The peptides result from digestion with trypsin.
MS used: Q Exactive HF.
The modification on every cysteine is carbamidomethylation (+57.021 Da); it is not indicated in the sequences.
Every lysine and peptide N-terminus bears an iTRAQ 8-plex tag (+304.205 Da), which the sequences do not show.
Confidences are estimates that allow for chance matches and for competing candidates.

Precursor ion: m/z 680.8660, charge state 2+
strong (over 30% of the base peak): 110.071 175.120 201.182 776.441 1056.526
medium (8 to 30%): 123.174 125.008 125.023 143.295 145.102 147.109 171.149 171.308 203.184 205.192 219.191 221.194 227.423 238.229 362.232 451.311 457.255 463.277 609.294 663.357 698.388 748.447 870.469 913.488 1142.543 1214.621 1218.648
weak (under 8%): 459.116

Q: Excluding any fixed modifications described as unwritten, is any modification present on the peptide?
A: No.

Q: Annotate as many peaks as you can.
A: {"immonium H": 110.071, "y1": 175.120, "b1": 362.232, "b6^2": 457.255, "a2": 463.277, "b4": 663.357, "y6": 698.388, "a5": 748.447, "b5": 776.441, "y8": 870.469, "b6": 913.488}

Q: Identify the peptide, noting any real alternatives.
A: GETALHMAAR (very strong, 98%)

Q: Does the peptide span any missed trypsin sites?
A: Count: 0.

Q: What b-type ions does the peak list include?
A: b1, b4, b5 and b6.